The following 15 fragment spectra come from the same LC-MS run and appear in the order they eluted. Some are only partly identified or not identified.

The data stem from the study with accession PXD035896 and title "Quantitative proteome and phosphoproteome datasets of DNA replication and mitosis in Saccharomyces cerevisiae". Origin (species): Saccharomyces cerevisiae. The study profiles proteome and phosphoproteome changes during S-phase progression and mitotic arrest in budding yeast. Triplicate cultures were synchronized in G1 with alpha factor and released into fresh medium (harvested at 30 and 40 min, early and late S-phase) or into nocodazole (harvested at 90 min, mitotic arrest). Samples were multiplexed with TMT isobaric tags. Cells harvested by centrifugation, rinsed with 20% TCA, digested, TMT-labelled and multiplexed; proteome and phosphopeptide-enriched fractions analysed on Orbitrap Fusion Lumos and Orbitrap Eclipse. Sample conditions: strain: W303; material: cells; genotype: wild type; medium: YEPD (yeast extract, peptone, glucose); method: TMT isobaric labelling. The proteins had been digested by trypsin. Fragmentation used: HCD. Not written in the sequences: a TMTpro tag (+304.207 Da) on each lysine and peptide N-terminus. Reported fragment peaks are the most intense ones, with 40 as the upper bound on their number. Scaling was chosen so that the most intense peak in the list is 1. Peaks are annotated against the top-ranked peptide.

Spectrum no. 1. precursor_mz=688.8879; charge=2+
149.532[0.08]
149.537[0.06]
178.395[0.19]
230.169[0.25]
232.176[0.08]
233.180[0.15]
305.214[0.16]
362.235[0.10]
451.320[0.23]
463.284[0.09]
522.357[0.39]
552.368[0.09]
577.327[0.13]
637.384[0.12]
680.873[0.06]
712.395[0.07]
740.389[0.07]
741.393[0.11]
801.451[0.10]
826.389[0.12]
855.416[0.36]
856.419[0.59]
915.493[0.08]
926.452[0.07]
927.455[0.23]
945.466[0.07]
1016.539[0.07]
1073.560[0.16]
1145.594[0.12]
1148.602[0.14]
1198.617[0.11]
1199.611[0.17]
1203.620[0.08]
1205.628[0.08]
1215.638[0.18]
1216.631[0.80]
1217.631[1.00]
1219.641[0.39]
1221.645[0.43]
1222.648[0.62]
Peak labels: {"451.32": "y1+ +K", "522.36": "y2+ +A", "637.38": "y3+ +D", "362.24": "b1+ +G", "463.28": "b2+ +T", "577.33": "b3+ +N", "740.39": "b4+ +Y", "855.42": "b5+ +D", "926.45": "b6+ +A", "712.40": "a4+", "305.21": "whole tag"}
Candidate: GTNYDAK (high, 99%)
Chemical formula: C48[13C]14H99N11[15N]4O19; Calculated mass: 1375.7593 Da; Bonds covered: 6 of 6; Protein: Phospho-2-dehydro-3-deoxyheptonate aldolase, tyrosine-inhibited (ARO4, P32449); Neutral mass: 1375.761 Da

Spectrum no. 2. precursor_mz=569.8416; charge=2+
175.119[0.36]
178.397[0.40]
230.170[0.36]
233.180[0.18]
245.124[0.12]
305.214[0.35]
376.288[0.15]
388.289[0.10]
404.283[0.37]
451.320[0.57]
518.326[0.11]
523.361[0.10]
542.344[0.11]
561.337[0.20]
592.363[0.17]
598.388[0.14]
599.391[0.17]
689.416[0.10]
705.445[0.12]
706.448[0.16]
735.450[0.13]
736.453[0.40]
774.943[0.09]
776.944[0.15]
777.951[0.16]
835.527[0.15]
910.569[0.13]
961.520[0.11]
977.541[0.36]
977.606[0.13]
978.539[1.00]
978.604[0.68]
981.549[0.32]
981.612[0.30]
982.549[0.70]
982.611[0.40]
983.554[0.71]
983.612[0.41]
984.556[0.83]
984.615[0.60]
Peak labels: {"175.12": "y1+ +R", "592.36": "b3+ +SSI", "705.45": "b4+ +L", "245.12": "y2-NH3+", "561.34": "prec-NH3++", "305.21": "whole tag"}
Candidate: SSILTASR (fairly high, 90%)
Chemical formula: C42[13C]7H88N12[15N]2O16; Calculated mass: 1137.6678 Da; Bonds covered: 3 of 7; Protein: ADP-ribosylation factor GTPase-activating protein GLO3 (GLO3, P38682); Neutral mass: 1137.669 Da

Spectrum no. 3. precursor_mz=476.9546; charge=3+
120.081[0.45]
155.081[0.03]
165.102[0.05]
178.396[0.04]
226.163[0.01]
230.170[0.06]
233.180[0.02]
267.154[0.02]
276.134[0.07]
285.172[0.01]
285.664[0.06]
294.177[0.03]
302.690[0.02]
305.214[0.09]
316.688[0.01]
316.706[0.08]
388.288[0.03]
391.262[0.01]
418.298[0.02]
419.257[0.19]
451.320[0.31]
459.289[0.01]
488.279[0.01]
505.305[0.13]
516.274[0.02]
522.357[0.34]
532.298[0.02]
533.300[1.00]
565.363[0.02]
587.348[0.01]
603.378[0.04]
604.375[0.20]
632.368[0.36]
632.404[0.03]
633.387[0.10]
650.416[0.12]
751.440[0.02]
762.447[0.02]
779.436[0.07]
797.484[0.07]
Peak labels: {"451.32": "y1+ +K", "226.16": "y1++", "522.36": "y2+ +A", "650.42": "y3+ +Q", "797.48": "y4+ +F", "419.26": "b1+ +N", "533.30": "b2+ +N", "632.37": "b3+ +V", "779.44": "b4+ +F", "632.40": "y3-H2O+", "633.39": "y3-NH3+", "516.27": "b2-NH3+", "391.26": "a1+", "505.31": "a2+", "604.38": "a3+", "751.44": "a4+", "276.13": "int. FQ", "120.08": "Imm-F", "305.21": "whole tag"}
Candidate: NNVFQAK (high, 99%)
Chemical formula: C52[13C]14H107N13[15N]4O17; Calculated mass: 1427.8382 Da; Bonds covered: 6 of 6; Protein: Prefoldin subunit 2 (GIM4, P40005); Neutral mass: 1427.842 Da

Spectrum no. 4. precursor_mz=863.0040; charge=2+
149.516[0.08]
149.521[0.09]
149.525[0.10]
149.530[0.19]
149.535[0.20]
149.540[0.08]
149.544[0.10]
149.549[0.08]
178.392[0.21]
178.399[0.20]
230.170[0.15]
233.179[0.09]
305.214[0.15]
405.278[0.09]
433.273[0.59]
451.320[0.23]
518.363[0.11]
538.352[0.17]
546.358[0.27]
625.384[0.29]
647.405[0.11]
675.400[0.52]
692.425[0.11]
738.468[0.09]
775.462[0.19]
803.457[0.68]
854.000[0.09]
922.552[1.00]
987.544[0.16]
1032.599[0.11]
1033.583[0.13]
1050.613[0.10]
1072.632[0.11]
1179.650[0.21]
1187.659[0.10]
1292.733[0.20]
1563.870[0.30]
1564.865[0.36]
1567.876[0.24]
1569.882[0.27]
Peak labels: {"451.32": "y1+ +K", "538.35": "y2+ +S", "625.38": "y3+ +S", "738.47": "y4+ +L", "922.55": "y6+ +PS", "1050.61": "y7+ +Q", "1179.65": "y8+ +E", "1292.73": "y9+ +I", "433.27": "b1+ +Q", "546.36": "b2+ +I", "675.40": "b3+ +E", "803.46": "b4+ +Q", "987.54": "b6+ +PS", "1187.66": "b8+ +LS", "1032.60": "y7-H2O+", "1033.58": "y7-NH3+", "405.28": "a1+", "518.36": "a2+", "647.41": "a3+", "775.46": "a4+", "854.00": "prec-H2O++", "305.21": "whole tag"}
Candidate: QIEQPSLSSK (high, 99%)
Chemical formula: C63[13C]14H131N15[15N]4O24; Calculated mass: 1723.9965 Da; Bonds covered: 8 of 9; Protein: RNA polymerase II degradation factor 1 (DEF1, P35732); Neutral mass: 1723.993 Da

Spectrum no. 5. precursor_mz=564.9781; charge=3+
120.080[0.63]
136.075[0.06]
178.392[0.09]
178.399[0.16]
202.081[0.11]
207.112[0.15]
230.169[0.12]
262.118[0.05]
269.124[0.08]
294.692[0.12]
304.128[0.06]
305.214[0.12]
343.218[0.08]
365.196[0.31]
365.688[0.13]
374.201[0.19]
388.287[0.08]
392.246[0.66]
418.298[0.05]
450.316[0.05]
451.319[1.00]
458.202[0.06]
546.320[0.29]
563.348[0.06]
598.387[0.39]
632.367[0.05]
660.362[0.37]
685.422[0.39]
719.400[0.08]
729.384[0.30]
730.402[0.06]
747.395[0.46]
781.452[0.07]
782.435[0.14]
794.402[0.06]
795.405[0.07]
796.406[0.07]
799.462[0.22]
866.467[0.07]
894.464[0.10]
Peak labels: {"451.32": "y1+ +K", "598.39": "y2+ +F", "685.42": "y3+ +S", "799.46": "y4+ +N", "392.25": "b1+ +S", "546.32": "b3+ +PG", "660.36": "b4+ +N", "747.40": "b5+ +S", "894.46": "b6+ +F", "781.45": "y4-H2O+", "782.44": "y4-NH3+", "729.38": "b5-H2O+", "632.37": "a4+", "719.40": "a5+", "866.47": "a6+", "202.08": "int. NS", "262.12": "int. FN", "269.12": "int. PGN", "120.08": "Imm-F", "305.21": "whole tag"}
Candidate: SPGNSFNSFK (high, 99%)
Chemical formula: C64[13C]14H119N15[15N]4O22; Calculated mass: 1691.9128 Da; Bonds covered: 8 of 9; Protein: Uncharacterized protein YJL133C-A (YJL133C-A, Q3E7A3); Neutral mass: 1691.912 Da

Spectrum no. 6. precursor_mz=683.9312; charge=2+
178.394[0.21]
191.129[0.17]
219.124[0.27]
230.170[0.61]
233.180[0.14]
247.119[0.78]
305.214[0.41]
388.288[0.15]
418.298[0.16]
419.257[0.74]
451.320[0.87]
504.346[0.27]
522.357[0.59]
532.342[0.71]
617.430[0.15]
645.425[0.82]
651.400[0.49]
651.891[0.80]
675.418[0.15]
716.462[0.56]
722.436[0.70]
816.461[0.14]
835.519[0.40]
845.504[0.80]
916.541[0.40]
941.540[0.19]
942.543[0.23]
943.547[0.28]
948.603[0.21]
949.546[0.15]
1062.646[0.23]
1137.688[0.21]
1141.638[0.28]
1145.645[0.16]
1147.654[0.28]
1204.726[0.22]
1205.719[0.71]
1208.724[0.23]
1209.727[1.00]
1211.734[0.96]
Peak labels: {"451.32": "y1+ +K", "522.36": "y2+ +A", "651.40": "y3+ +E", "722.44": "y4+ +A", "835.52": "y5+ +L", "948.60": "y6+ +L", "419.26": "b1+ +N", "532.34": "b2+ +L", "645.43": "b3+ +L", "716.46": "b4+ +A", "845.50": "b5+ +E", "916.54": "b6+ +A", "504.35": "a2+", "617.43": "a3+", "675.42": "prec-NH3++", "305.21": "whole tag"}
Candidate: NLLAEAK (high, 99%)
Chemical formula: C49[13C]14H109N11[15N]4O17; Calculated mass: 1365.8477 Da; Bonds covered: 6 of 6; Neutral mass: 1365.848 Da

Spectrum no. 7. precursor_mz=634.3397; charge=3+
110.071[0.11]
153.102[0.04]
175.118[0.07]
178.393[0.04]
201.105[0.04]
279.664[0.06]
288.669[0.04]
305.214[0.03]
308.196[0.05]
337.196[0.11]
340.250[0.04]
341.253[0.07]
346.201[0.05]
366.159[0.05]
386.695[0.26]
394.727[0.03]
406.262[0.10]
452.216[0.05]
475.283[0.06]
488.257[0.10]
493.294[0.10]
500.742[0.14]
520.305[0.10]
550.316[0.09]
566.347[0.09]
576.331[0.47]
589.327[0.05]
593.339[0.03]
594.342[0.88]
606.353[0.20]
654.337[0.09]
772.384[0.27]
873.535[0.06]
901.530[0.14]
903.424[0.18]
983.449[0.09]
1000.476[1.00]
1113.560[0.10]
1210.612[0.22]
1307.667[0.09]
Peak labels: {"175.12": "y1+ +R", "488.26": "y4+ +NAQ", "772.38": "y6+ +HF", "386.70": "y6++", "903.42": "y7+ +M", "452.22": "y7++", "1000.48": "y8+ +P", "500.74": "y8++", "1113.56": "y9+ +L", "1210.61": "y10+ +P", "1307.67": "y11+ +P", "654.34": "y11++", "406.26": "b1+ +T", "493.29": "b2+ +S", "594.34": "b3+ +T", "901.53": "b6+ +PPL", "983.45": "y8-NH3+", "475.28": "b2-H2O+", "576.33": "b3-H2O+", "566.35": "a3+", "873.54": "a6+", "308.20": "int. PPL", "366.16": "int. PMH", "110.07": "Imm-H", "305.21": "whole tag"}
Candidate: TSTPPLPMHFNAQR (high, 99%)
Chemical formula: C78[13C]7H134N22[15N]2O23S; Calculated mass: 1899.9950 Da; Bonds covered: 10 of 13; Protein: cAMP-dependent protein kinase regulatory subunit (BCY1, P07278); Neutral mass: 1899.997 Da

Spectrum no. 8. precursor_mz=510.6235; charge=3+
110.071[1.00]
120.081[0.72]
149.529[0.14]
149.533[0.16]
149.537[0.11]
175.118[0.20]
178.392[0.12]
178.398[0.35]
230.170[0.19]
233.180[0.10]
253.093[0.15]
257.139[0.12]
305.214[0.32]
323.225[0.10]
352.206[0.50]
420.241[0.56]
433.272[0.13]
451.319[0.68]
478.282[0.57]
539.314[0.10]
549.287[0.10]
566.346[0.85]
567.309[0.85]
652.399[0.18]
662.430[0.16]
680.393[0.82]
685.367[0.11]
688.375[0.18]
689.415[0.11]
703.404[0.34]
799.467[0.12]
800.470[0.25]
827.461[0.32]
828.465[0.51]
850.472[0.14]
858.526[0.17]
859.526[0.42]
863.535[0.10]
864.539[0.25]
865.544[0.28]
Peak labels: {"451.32": "y1+ +K", "566.35": "y2+ +D", "703.40": "y3+ +H", "352.21": "y3++", "850.47": "y4+ +F", "420.24": "b1+ +D", "567.31": "b2+ +F", "680.39": "b3+ +L", "827.46": "b4+ +F", "539.31": "a2+", "652.40": "a3+", "799.47": "a4+", "253.09": "int. HD", "110.07": "Imm-H", "120.08": "Imm-F", "305.21": "whole tag"}
Candidate: DFLFHDK (high, 99%)
Chemical formula: C60[13C]14H110N12[15N]4O18; Calculated mass: 1528.8535 Da; Bonds covered: 6 of 6; Protein: Uncharacterized protein YGR017W (YGR017W, P53210); Neutral mass: 1528.849 Da

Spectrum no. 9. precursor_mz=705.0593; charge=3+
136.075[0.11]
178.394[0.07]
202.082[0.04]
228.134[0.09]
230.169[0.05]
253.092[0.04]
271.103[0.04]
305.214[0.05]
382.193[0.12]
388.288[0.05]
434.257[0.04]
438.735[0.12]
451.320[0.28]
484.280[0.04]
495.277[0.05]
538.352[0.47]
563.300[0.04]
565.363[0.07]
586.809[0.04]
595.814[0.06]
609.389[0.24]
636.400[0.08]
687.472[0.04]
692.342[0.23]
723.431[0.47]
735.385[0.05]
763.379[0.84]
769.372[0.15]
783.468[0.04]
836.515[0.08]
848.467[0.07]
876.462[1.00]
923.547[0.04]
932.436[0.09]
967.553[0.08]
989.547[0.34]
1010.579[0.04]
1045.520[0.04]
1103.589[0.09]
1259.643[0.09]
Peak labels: {"451.32": "y1+ +K", "538.35": "y2+ +S", "609.39": "y3+ +A", "723.43": "y4+ +N", "836.52": "y5+ +I", "923.55": "y6+ +S", "1010.58": "y7+ +S", "434.26": "b1+ +E", "563.30": "b2+ +E", "692.34": "b3+ +E", "763.38": "b4+ +A", "876.46": "b5+ +L", "989.55": "b6+ +L", "1103.59": "b7+ +N", "1259.64": "b9-H2O+", "735.39": "a4+", "848.47": "a5+", "202.08": "int. NS", "228.13": "int. LN", "305.21": "whole tag"}
Candidate: EEEALLNSSINASK (high, 99%)
Chemical formula: C78[13C]14H155N19[15N]4O32; Calculated mass: 2112.1560 Da; Bonds covered: 13 of 13; Protein: Transcription initiation factor TFIID subunit 4 (TAF4, P50105); Neutral mass: 2112.156 Da

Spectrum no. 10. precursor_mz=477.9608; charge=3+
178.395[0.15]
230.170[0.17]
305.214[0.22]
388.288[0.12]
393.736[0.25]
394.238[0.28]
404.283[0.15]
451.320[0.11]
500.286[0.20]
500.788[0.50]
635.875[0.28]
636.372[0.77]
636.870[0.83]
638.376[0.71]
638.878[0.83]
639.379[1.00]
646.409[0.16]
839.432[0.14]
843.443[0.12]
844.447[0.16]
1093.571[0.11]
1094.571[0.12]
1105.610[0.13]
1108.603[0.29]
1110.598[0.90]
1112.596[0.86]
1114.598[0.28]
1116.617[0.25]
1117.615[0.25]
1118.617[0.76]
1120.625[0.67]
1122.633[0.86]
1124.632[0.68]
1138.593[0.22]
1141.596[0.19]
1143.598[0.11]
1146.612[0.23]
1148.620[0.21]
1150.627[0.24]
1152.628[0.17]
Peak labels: {"451.32": "y1+ +K", "393.74": "y4++ +SFT", "404.28": "b1+ +V", "646.41": "b3+ +LE", "305.21": "whole tag"}
Candidate: VLESFTK (medium, 80%)
Neutral mass: 1430.861 Da

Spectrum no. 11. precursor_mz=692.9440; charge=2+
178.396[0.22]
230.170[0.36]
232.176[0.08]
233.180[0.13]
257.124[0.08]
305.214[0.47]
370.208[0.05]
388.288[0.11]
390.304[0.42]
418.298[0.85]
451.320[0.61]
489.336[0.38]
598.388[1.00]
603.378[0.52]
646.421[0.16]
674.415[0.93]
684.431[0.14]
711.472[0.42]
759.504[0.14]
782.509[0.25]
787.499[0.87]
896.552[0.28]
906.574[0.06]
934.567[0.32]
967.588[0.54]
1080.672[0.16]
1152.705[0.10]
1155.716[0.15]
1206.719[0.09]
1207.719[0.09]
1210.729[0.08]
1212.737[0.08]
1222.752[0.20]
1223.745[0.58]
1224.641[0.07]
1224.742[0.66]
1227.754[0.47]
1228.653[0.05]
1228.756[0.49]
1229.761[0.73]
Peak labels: {"451.32": "y1+ +K", "598.39": "y2+ +F", "711.47": "y3+ +I", "782.51": "y4+ +A", "896.55": "y5+ +N", "967.59": "y6+ +A", "418.30": "b1+ +I", "489.34": "b2+ +A", "603.38": "b3+ +N", "674.42": "b4+ +A", "787.50": "b5+ +I", "934.57": "b6+ +F", "390.30": "a1+", "646.42": "a4+", "759.50": "a5+", "906.57": "a6+", "684.43": "prec-NH3++", "257.12": "int. ANA", "370.21": "int. ANAI", "305.21": "whole tag"}
Candidate: IANAIFK (high, 99%)
Chemical formula: C53[13C]14H111N11[15N]4O15; Calculated mass: 1383.8735 Da; Bonds covered: 6 of 6; Protein: Coenzyme A biosynthesis protein 3 (CAB3, P36076); Neutral mass: 1383.873 Da

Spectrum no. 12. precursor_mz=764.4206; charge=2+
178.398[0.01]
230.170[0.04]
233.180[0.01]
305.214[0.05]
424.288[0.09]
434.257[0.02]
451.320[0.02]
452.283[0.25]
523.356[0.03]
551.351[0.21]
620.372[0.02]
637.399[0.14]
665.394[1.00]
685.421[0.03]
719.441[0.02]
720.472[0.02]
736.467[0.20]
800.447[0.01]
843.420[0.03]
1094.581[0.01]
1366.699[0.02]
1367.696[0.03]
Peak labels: {"451.32": "y1+ +K", "685.42": "y3+ +SF", "800.45": "y4+ +D", "1094.58": "y6+ +FF", "434.26": "b1+ +E", "843.42": "b4+ +FFD", "305.21": "whole tag"}
Candidate: EFFDSFK (fairly high, 90%)
Chemical formula: C61[13C]14H108N10[15N]4O19; Calculated mass: 1526.8266 Da; Bonds covered: 4 of 6; Protein: Valine/tyrosine/tryptophan amino-acid permease 1 (TAT1, P38085); Neutral mass: 1526.827 Da

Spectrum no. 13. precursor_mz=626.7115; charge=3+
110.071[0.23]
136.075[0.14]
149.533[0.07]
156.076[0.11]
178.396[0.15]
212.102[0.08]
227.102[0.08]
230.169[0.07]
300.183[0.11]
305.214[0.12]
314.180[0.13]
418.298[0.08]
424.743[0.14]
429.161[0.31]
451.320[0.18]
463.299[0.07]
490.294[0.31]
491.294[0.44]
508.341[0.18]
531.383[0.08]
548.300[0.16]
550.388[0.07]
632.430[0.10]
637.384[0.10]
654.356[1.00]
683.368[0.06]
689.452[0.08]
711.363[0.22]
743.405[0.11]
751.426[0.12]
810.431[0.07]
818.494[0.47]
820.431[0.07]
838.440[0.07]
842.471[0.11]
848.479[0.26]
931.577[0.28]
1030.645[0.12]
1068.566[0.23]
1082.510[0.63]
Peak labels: {"451.32": "y1+ +K", "508.34": "y2+ +G", "637.38": "y3+ +E", "751.43": "y4+ +N", "848.48": "y5+ +P", "424.74": "y5++", "418.30": "b1+ +L", "531.38": "b2+ +L", "632.43": "b3+ +T", "689.45": "b4+ +G", "818.49": "b5+ +E", "931.58": "b6+ +L", "1030.65": "b7+ +V", "305.21": "whole tag"}
Candidate: LLTGELVPNEGK (high, 99%)
Chemical formula: C72[13C]14H146N16[15N]4O25; Calculated mass: 1877.1119 Da; Bonds covered: 11 of 11; Protein: [NU+] prion formation protein 1 (NEW1, Q08972); Neutral mass: 1877.113 Da

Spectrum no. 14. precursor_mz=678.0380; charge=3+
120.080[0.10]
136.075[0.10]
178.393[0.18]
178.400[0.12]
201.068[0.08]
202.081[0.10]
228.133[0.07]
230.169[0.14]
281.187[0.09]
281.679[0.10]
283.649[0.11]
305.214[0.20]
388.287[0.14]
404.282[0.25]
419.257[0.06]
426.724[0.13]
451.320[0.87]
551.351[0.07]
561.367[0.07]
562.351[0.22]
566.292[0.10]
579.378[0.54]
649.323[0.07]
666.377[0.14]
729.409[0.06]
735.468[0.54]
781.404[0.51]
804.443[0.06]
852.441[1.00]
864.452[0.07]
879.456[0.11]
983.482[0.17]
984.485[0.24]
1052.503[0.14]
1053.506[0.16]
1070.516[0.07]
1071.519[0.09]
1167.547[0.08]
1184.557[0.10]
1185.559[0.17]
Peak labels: {"451.32": "y1+ +K", "579.38": "y2+ +Q", "735.47": "y4+ +GV", "404.28": "b1+ +V", "551.35": "b2+ +F", "666.38": "b3+ +D", "781.40": "b4+ +D", "852.44": "b5+ +A", "983.48": "b6+ +M", "1070.52": "b7+ +S", "1184.56": "b8+ +N", "561.37": "y2-H2O+", "562.35": "y2-NH3+", "281.68": "y2-NH3++", "1052.50": "b7-H2O+", "202.08": "int. SN", "228.13": "int. NL", "120.08": "Imm-F", "305.21": "whole tag", "1053.51": "b7-H2O+ M+1", "1071.52": "b7+ M+1"}
Candidate: VFDDAMSNLGVQK (high, 99%)
Chemical formula: C77[13C]14H148N18[15N]4O27S; Calculated mass: 2031.0956 Da; Bonds covered: 11 of 12; Protein: Thiosulfate sulfurtransferase TUM1 (TUM1, Q08686); Neutral mass: 2031.092 Da

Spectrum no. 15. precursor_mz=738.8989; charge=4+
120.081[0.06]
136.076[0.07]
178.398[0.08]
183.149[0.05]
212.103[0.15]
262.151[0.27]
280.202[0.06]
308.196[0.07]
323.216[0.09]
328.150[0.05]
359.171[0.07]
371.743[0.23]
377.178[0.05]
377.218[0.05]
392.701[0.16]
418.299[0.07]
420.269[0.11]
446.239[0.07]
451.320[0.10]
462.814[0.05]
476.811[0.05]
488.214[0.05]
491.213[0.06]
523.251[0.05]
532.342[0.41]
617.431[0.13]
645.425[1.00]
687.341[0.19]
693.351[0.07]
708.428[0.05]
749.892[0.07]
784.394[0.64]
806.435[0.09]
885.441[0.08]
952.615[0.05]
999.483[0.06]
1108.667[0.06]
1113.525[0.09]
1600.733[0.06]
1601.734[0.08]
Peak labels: {"262.15": "y2+ +SR", "377.18": "y3+ +D", "687.34": "y6+ +PNV", "784.39": "y7+ +P", "392.70": "y7++", "885.44": "y8+ +T", "999.48": "y9+ +N", "1113.53": "y10+ +N", "1600.73": "y14+", "418.30": "b1+ +I", "532.34": "b2+ +N", "645.43": "b3+ +L", "952.62": "b6+ +PPI", "359.17": "y3-H2O+", "1108.67": "b8-H2O+", "617.43": "a3+", "212.10": "int. PN", "308.20": "int. LPP", "488.21": "int. PNFE", "523.25": "int. PPNVD", "120.08": "Imm-F", "1601.73": "y14+ M+1"}
Candidate: INLPPISSLLPNFENNTPPNVDSR (high, 99%)
Chemical formula: C125[13C]7H211N33[15N]2O41; Calculated mass: 2951.5677 Da; Bonds covered: 12 of 23; Protein: Zinc finger protein CRM3 (CMR3, Q12145); Neutral mass: 2951.566 Da